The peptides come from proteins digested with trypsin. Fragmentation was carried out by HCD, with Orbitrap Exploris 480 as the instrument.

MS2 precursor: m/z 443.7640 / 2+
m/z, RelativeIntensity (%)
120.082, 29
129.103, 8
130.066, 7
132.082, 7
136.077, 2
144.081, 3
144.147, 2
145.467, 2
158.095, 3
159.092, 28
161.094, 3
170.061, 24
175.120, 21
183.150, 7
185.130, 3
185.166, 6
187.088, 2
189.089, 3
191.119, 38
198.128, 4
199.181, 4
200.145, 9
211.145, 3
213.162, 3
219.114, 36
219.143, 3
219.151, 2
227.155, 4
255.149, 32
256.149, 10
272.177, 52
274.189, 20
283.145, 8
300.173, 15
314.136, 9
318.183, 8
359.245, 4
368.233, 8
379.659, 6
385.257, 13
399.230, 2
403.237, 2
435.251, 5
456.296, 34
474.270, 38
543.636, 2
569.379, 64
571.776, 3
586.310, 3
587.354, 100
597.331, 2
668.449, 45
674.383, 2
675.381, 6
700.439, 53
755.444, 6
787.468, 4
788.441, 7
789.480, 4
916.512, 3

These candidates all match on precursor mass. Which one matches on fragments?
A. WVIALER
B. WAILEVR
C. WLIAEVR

Candidate C.

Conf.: 0.99
Annotation:
  587.35 y5
  700.44 y6
  272.18 a2
  474.27 y4
  159.09 imm. W
  175.12 y1
  274.19 y2
  300.17 b2
  435.25 parent-17^2+
  185.13 internal IA
  158.10 y1-17
  403.24 y3
Probable second peptide in the scan: AFVLAPLR (2+, m/z 443.78): b2 219.11, b3 318.18, y3 385.26, y4 456.30, y5 569.38, y6 668.45